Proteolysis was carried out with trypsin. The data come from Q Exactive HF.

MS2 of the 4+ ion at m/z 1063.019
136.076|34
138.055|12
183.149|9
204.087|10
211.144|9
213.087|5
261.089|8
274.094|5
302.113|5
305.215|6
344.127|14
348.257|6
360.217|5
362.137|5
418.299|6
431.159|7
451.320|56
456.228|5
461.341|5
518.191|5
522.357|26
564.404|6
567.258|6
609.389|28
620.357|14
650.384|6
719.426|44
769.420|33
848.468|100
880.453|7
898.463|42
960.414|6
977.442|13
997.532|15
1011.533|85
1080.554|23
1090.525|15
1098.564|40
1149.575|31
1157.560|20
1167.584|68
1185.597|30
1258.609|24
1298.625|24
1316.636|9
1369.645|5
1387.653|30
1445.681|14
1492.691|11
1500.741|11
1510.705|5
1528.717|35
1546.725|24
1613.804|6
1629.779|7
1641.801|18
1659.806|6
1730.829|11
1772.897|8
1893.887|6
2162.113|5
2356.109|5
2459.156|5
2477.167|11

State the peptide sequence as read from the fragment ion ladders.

The neutral mass is 4248.047 Da for the 4+ precursor at m/z 1063.019.

Starting from water plus a proton (19.018), the y series reads from the C-terminus:
y1 451.320: +432.302 = K(+304.21)
y2 522.357: +71.037 = A
y3 609.389: +87.032 = S
y4 769.420: +160.031 = C(+57.02)
y5 898.463: +129.043 = E
y6 997.532: +99.069 = V
y7 1157.560: +160.028 = C(+57.02)
y8 1258.609: +101.049 = T
y9 1387.653: +129.044 = E
y10 1500.741: +113.088 = L/I
y11 1629.779: +129.038 = E
y12 1730.829: +101.050 = T
y13 1893.887: +163.058 = Y
y? 2477.167: +583.280 = a stretch of undetermined residues
How far from the last y ion to MH+? 1771.89 = a stretch of undetermined residues

b ions read from the N-terminal end; the starting point is a proton (1.007):
b? 620.357: +619.350 = a stretch of undetermined residues
b? 719.426: +99.069 = V
b? 848.468: +129.042 = E
b? 1011.533: +163.065 = Y
b? 1098.564: +87.031 = S
b? 1185.597: +87.033 = S
b? 1316.636: +131.039 = M
b? 1445.681: +129.045 = E
b? 1546.725: +101.044 = T
b? 1659.806: +113.081 = L/I
b? 1772.897: +113.091 = L/I

Result: <gap 619.350>VEYSSMETLL<gap 583.280>YTELETC(cam)VEC(cam)SAK(tmtpro), incomplete where a mass is shown. L = Leu or Ile.

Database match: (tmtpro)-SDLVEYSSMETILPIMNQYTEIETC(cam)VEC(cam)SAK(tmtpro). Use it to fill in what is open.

- (tmtpro)-SDL: calculated 619.350, observed 619.350
- PIMNQ: calculated 583.279, observed 583.280
Its calculated mass is 4248.048 Da, and the precursor gives 4248.047.

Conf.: near certain, 99%
Peak assignments: 848.468 (b5), 1011.533 (b6), 1167.584 (b8-H2O), 451.320 (y1), 719.426 (b4), 898.463 (y5), 1098.564 (b7), 1528.717 (b11-H2O), 136.076 (immonium Y), 769.420 (y4), 1185.597 (b8), 1387.653 (y9), 609.389 (y3), 522.357 (y2), 1546.725 (b11), 1298.625 (b9-H2O), 1258.609 (y8), 1080.554 (b7-H2O), 1157.560 (y7), 1641.801 (b12-H2O), 997.532 (y6), 620.357 (b3), 344.127 (internal MET-H2O), 1445.681 (b10), 1730.829 (y12), 2477.167 (y18), 1500.741 (y10), 211.144 (internal LP), 183.149 (internal LP-CO), 1316.636 (b9), 1772.897 (b13), 261.089 (internal ME), 880.453 (y5-H2O), 1629.779 (y11), 1893.887 (y13), 1659.806 (b12), 305.215 (tag ion), 456.228 (internal PIMN), 2459.156 (y18-H2O), 1369.645 (y9-H2O), 362.137 (internal MET)